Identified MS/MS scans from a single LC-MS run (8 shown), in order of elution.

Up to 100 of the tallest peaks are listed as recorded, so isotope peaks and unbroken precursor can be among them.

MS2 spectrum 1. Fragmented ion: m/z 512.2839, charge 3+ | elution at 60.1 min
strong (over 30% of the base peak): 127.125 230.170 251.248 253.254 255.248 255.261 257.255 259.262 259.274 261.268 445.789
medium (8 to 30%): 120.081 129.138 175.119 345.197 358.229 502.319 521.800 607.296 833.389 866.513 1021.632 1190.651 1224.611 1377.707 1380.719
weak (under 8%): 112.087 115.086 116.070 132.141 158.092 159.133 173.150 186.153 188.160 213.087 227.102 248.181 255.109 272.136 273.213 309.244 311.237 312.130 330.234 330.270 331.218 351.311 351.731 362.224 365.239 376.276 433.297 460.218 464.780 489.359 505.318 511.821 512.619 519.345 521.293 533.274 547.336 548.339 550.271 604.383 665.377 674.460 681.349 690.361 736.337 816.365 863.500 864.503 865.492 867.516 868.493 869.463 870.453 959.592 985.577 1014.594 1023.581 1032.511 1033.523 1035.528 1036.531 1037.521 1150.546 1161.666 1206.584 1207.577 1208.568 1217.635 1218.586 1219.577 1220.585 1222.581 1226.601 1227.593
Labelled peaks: y1 (175.119), y5 (550.271), y6 (607.296), y7 (736.337), y8 (833.389), y9 (1190.651), b1 (345.197), b2(2+) (351.731), b4(2+) (464.780), b5 (985.577), b6(2+) (521.800), y1-NH3 (158.092), y2-NH3 (272.136), y8-NH3 (816.365), a2 (674.460), imm R-NH3 (112.087), imm F (120.081), tag ion (230.170), reporter (127.125), reporter (129.138)
Best hit: [+229.1629]-DK[+229.1629]PEGGFGNR
Confidence in the match: good, 90%
Mass error: -0.4 ppm | Organism: Mytilus galloprovincialis | Stretches of unproven order: F7-N9

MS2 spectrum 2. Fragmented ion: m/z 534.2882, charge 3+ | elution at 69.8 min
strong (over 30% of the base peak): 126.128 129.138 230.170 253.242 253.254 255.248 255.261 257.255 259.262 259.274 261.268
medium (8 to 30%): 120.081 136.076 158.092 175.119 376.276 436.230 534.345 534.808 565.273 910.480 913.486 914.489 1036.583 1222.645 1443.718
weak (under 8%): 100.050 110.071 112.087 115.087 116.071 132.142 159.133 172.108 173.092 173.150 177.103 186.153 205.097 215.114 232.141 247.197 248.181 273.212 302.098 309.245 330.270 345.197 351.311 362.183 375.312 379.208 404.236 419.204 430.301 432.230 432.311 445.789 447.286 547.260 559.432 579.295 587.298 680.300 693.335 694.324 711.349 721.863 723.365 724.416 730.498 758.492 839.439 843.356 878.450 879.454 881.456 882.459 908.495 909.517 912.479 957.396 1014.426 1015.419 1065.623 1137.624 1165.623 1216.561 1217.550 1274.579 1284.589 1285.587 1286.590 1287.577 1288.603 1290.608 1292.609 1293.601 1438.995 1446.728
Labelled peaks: y1 (175.119), y2 (232.141), y3 (379.208), y4 (436.230), y5 (565.273), y6 (680.300), y7 (843.356), y8 (957.396), y9 (1014.426), b3 (758.492), b5 (1036.583), b6 (1165.623), b7 (1222.645), y1-NH3 (158.092), y2-NH3 (215.114), y3-NH3 (362.183), y4-NH3 (419.204), y5-H2O (547.260), a1 (559.432), a3 (730.498), a6 (1137.624), imm R-NH3 (112.087), imm F (120.081), imm Y (136.076), tag ion (230.170), reporter (126.128), reporter (129.138)
Best hit: [+229.1629]-K[+229.1629]GNYDEGFGR
Confidence in the match: firm, 99%
Mass error: +1.0 ppm | Organism: Mytilus galloprovincialis | Stretches of unproven order: none

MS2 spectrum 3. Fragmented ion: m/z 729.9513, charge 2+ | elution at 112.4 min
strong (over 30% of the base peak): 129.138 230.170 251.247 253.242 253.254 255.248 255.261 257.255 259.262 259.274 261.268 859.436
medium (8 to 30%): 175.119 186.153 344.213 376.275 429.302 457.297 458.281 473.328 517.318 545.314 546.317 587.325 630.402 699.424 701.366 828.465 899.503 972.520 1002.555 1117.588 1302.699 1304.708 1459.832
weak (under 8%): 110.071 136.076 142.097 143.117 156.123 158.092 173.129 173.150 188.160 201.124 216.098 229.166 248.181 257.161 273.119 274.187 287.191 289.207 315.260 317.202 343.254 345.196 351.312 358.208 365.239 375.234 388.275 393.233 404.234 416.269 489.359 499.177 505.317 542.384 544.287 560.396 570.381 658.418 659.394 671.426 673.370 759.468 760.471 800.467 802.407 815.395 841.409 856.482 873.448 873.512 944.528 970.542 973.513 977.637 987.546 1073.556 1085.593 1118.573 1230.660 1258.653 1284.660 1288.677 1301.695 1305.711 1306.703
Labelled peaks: y1 (376.275), y2 (489.359), y3 (560.396), b1 (287.191), b2 (344.213), b3 (457.297), b4 (570.381), b5 (699.424), b6 (828.465), b7 (899.503), b8 (970.542), y3-H2O (542.384), a3 (429.302), a5 (671.426), a6 (800.467), tag ion (230.170), reporter (129.138)
Best hit: [+229.1629]-GGIIEEAAIK[+229.1629]
Confidence in the match: good, 90%
Mass error: +1.5 ppm | Organism: Mytilus galloprovincialis | Stretches of unproven order: none
Probable co-eluting peptide: [+229.1629]-IDENTGLITVR, 2+, precursor 730.42. Ions: y1 (175.119), y2 (274.187), y3 (375.234), b2 (458.281), b3 (587.325), b4 (701.366), y7 (759.468), b6 (859.436), y8 (873.512), b7 (972.520), y9 (1002.555), y10 (1117.588)

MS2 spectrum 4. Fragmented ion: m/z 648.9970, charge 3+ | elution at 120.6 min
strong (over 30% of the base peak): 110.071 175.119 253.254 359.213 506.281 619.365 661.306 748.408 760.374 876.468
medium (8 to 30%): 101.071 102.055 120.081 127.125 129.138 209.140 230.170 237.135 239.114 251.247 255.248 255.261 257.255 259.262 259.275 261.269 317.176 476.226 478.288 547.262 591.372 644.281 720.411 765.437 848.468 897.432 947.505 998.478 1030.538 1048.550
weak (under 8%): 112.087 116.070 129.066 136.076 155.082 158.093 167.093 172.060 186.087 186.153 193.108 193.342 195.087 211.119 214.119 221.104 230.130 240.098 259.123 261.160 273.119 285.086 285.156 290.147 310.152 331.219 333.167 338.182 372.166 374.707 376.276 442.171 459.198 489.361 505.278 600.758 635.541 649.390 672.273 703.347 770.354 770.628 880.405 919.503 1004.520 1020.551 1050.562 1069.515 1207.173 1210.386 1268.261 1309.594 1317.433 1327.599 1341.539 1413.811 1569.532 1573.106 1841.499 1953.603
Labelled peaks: y1 (175.119), y2 (290.147), y3 (476.226), y4 (547.262), y5 (661.306), y6 (760.374), y7 (897.432), y8 (998.478), y9 (1069.515), b1 (359.213), b2 (506.281), b3 (619.365), b4 (748.408), b5 (876.468), b6 (947.505), b7 (1048.550), y1-NH3 (158.093), y2-NH3 (273.119), y3-NH3 (459.198), y5-NH3 (644.281), y7-NH3 (880.405), y11-NH3 (1309.594), b7-H2O (1030.538), a1 (331.219), a2 (478.288), a3 (591.372), a4 (720.411), a5 (848.468), a6 (919.503), a7 (1020.551), int. NA (186.087), int. HV-CO (209.140), int. TH-CO (211.119), int. VN (214.119), int. TH-H2O (221.104), int. HV (237.135), int. TH (239.114), int. FL (261.160), int. VNA (285.156), int. ATH (310.152), int. THV (338.182), int. NAW (372.166), imm Q (101.071), imm E (102.055), imm H (110.071), imm R-NH3 (112.087), imm F (120.081), tag ion (230.170), reporter (127.125), reporter (129.138)
Best hit: [+229.1629]-EFLEQATHVNAWDR
Confidence in the match: firm, 99%
Mass error: -0.0 ppm | Organism: Mytilus galloprovincialis | Stretches of unproven order: none

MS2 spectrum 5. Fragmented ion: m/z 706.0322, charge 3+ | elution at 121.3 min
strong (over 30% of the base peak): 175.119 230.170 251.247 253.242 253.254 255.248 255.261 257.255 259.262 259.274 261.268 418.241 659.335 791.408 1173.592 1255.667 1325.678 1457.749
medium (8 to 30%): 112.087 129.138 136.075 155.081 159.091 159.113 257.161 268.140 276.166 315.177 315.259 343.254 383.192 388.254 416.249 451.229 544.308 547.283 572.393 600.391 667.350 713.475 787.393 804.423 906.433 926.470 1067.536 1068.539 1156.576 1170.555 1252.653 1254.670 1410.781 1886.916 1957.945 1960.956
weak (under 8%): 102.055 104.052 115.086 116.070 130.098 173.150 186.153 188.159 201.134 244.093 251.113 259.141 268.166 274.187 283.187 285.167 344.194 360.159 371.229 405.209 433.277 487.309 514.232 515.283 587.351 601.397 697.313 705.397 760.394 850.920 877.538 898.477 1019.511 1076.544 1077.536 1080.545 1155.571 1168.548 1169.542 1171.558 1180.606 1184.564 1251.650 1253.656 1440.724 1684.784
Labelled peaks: y1 (175.119), y2 (274.187), y4 (418.241), y5 (547.283), y7 (791.408), y8 (906.433), y9 (1019.511), y10 (1076.544), y11 (1173.592), y13 (1457.749), y15(2+) (850.920), b1 (416.249), b2 (544.308), b3 (659.335), b4 (787.393), b9 (1325.678), y2-NH3 (257.161), y3-NH3 (344.194), y11-H2O (1155.571), y11-NH3 (1156.576), y13-NH3 (1440.724), b5-NH3 (926.470), b7-NH3 (1080.545), a1 (388.254), int. PGL (268.166), int. LDM (360.159), int. PGLD (383.192), int. PGLDM (514.232), imm E (102.055), imm M (104.052), imm R-NH3 (112.087), imm W (159.091), tag ion (230.170), reporter (129.138)
Best hit: [+229.1629]-WQDQRPGLDMIEGSVR
Confidence in the match: firm, 99%
Mass error: +0.6 ppm | Organism: Mytilus galloprovincialis | Stretches of unproven order: M10-I11, G13-S14
Probable co-eluting peptide: [+229.1629]-ISGLIYEETR, 2+, precursor 705.40. Ions: y2 (276.166), y3 (405.209), b3 (487.309), b4 (600.391), y5 (697.313), b5 (713.475), y9 (1067.536)

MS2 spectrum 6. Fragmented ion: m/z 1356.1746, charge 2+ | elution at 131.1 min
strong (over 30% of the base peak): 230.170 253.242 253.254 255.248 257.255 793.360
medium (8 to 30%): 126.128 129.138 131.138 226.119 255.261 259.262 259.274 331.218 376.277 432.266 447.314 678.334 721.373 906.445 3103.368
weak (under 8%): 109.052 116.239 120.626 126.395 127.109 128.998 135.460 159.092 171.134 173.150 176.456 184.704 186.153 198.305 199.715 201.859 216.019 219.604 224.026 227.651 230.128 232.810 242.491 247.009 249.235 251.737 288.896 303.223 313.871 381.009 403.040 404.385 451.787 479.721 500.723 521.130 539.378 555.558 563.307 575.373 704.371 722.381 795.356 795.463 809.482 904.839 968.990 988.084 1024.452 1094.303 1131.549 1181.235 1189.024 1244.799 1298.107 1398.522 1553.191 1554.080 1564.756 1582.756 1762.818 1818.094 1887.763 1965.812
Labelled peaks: y1 (376.277), y2 (447.314), y3 (575.373), y5 (795.463), b1 (331.218), b2 (432.266), b3 (563.307), b4 (678.334), b5 (793.360), b6 (906.445), b8 (1131.549), a1 (303.223), imm W (159.092), tag ion (230.170), reporter (126.128), reporter (129.138), reporter (131.138)
Best hit: [+229.1629]-TTMDDLPQPTGSWQEGYQAK[+229.1629]
Confidence in the match: firm, 99%
Mass error: +1.2 ppm | Organism: Mytilus galloprovincialis | Stretches of unproven order: P7-Q8, P9-E15, G16-Y17

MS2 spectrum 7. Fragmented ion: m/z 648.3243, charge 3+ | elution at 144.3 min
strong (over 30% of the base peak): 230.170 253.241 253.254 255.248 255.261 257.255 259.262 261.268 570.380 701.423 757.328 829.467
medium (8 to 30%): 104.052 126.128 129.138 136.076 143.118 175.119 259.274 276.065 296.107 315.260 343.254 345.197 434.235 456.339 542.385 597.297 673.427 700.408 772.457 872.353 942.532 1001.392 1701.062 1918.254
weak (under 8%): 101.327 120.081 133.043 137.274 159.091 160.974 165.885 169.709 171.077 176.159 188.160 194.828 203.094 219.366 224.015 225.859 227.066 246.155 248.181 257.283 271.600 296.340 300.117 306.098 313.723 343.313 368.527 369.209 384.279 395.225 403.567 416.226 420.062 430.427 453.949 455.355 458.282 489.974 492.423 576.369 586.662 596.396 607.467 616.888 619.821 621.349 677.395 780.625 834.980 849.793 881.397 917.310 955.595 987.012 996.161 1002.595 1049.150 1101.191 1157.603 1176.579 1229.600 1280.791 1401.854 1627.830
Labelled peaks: y1 (175.119), y2 (246.155), y4 (434.235), y5 (597.297), y6 (757.328), y7 (872.353), y8 (1001.392), b1 (343.254), b2 (456.339), b3 (570.380), b4 (701.423), b5 (772.457), y4-H2O (416.226), a1 (315.260), a3 (542.385), a4 (673.427), imm M (104.052), imm C(cam) (133.043), imm Y (136.076), tag ion (230.170), reporter (126.128), reporter (129.138)
Best hit: [+229.1629]-LLNMAGIEDC[+57.0215]YTSAR
Confidence in the match: firm, 99%
Mass error: +1.0 ppm | Organism: Mytilus galloprovincialis | Stretches of unproven order: G6-I7, T12-S13

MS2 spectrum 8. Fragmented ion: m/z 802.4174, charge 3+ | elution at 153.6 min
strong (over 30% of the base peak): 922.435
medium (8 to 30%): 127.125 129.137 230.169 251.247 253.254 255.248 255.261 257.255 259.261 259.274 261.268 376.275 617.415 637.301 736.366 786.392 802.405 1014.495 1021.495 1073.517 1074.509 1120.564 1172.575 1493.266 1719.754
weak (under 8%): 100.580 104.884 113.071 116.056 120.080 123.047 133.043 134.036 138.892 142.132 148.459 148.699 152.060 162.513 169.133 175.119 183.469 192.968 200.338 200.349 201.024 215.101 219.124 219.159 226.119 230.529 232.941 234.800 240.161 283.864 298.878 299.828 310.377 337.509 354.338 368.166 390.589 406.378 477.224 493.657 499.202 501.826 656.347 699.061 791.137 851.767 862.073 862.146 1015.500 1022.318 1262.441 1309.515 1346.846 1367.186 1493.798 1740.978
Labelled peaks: y1 (175.119), y4 (477.224), y12 (1073.517), y13 (1172.575), b3 (637.301), b4 (736.366), b6 (922.435), b7 (1021.495), b8 (1120.564), int. GPA (226.119), imm C(cam) (133.043), tag ion (230.169), reporter (127.125), reporter (129.137)
Best hit: [+229.1629]-YEDVADVVIVGGGPAGLSAAC[+57.0215]R
Confidence in the match: good, 90%
Mass error: +1.8 ppm | Organism: Mytilus galloprovincialis | Stretches of unproven order: Y1-D3, A5-D6, G11-S18, A19-C21

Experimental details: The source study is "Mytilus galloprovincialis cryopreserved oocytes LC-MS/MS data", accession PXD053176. The sample was obtained from Mytilus galloprovincialis. For digestion, trypsin was used. MS instrument: LTQ Orbitrap Elite.